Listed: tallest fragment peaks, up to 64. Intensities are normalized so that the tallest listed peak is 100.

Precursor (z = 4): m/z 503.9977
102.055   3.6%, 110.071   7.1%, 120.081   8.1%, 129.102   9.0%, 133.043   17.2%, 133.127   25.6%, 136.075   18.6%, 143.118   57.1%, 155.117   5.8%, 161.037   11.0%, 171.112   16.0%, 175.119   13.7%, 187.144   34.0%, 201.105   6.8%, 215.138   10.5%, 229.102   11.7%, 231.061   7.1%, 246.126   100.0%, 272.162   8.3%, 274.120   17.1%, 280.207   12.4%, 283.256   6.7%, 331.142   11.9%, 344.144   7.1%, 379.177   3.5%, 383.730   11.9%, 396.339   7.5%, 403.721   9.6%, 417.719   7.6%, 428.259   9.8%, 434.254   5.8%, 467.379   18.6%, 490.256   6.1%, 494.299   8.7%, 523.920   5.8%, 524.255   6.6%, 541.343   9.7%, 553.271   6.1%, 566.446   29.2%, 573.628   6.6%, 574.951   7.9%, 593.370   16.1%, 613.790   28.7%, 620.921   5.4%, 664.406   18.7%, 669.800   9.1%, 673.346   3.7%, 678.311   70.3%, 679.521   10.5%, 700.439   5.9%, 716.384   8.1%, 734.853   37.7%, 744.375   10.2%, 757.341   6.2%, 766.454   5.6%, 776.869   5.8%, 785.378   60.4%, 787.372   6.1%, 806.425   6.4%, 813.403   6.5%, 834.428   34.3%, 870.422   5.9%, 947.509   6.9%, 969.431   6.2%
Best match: C(cam)IGITIETRPDYC(cam)MKR
Confidence: 99%
Competing matches: none
Mods: carbamidomethylation on C1 and carbamidomethylation on C13; Elemental formula: C84H141N25O26S3; Calculated monoisotopic mass: 2011.9642 Da; Precursor mass error: -1.2 ppm; Backbone bonds with an ion: 10 of 15; Source protein: Elongator complex protein 3 (ELP3, Q9H9T3); Protein's organism: Homo sapiens; Precursor neutral mass: 2011.962 Da
Fragment annotation: 102.055 -> imm E; 133.043 -> a1; 136.075 -> imm Y; 143.118 -> IG-CO internal; 171.112 -> IG internal; 175.119 -> y1; 187.144 -> IT-CO internal; 215.138 -> IT internal; 246.126 -> a2; 272.162 -> GIT internal; 274.120 -> b2; 331.142 -> b3; 379.177 -> y5^2; 434.254 -> y3; 523.920 -> y12^3; 524.255 -> y12^3 iso1; 613.790 -> y9^2; 669.800 -> y10-NH3^2; 678.311 -> y10^2; 734.853 -> y11^2; 757.341 -> y5; 776.869 -> y12-NH3^2; 785.378 -> y12^2; 870.422 -> y14^2; 969.431 -> y7

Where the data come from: The specimen is from Homo sapiens. Experimental condition: extract: whole proteome; method: triplex SILAC (light/medium/heavy), basic reversed-phase fractionation, Q Exactive; silac mix: light lenalidomide 1 uM, medium lenalidomide 10 uM, heavy DMSO; fraction: 10. Cleaved with trypsin. Fragmentation was done with HCD.